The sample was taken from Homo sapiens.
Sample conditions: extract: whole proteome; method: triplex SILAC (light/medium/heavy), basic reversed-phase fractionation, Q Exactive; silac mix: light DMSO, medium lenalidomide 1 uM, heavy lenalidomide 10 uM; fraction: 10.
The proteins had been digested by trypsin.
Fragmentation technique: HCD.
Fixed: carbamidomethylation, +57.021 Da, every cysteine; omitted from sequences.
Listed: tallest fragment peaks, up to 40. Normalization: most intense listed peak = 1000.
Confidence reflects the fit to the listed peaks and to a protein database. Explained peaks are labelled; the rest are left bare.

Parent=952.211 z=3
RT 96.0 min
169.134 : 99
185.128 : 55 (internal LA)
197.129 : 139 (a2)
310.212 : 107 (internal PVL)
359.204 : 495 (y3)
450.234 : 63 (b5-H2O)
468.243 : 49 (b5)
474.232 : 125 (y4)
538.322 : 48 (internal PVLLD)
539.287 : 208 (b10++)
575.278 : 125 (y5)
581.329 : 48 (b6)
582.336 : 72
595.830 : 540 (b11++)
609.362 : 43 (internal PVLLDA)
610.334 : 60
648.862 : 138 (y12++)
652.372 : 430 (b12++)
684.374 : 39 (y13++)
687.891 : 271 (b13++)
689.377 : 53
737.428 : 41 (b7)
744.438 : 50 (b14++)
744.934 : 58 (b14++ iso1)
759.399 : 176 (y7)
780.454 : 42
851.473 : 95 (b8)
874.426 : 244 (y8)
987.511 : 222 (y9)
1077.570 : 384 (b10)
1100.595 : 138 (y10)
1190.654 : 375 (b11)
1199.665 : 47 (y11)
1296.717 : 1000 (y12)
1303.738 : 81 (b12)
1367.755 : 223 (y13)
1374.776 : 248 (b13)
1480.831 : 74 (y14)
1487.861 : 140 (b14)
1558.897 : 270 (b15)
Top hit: [-17.0265]-QIGSVIRNPEILAIAPVLLDALTDPSR
Certainty: 99%
Mods: cyclisation to pyroglutamate on the N-terminus; Calculated mass: 2853.5964 Da; Matched intensity: 95%; Cleavages seen: 18 of 26; Protein: Stalled ribosome sensor GCN1 (GCN1, Q92616); Residues: 1564-1590; Species: Homo sapiens; Neutral mass: 2853.611 Da